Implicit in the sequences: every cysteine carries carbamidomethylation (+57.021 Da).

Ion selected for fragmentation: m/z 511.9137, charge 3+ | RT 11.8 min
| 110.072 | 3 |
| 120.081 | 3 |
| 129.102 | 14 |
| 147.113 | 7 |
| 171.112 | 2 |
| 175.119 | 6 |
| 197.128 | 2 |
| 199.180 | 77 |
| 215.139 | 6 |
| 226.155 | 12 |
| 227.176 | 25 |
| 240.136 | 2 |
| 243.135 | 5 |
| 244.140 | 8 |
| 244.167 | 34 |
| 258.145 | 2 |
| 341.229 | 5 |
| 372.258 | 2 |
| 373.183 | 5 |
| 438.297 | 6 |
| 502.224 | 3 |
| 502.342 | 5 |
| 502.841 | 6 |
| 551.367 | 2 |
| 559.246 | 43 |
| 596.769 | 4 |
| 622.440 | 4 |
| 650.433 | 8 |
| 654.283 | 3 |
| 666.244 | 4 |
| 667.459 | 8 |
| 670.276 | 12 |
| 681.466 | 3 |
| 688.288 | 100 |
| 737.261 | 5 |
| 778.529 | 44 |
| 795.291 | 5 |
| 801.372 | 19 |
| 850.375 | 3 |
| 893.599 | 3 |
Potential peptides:
* LLDGPSTDKDSEEK (fairly high, 90%)
Modifications: none | Error: -0.9 ppm | Intensity explained: 35% | Bonds covered: 4 of 13 | From protein: Transcription elongation factor A protein 1 (TCEA1, Q29RL9) | Location: 76-89 | Measured neutral mass: 1532.719 Da | Residues whose order the peaks leave open: G4-T7, D8-E13
Fragment assignments:
129.102,y1-H2O
147.113,y1
199.180,a2
227.176,b2
258.145,y2-H2O
559.246,y10-H2O^2+
596.769,y11^2+
654.283,y12^2+
850.375,y7

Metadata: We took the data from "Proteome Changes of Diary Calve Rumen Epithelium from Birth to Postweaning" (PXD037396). The sample material stems from Bos taurus. Sample details: strain: Holstein; material: rumen epithelium. The protease here was trypsin. Instrument: Q Exactive HF; fragmentation: HCD.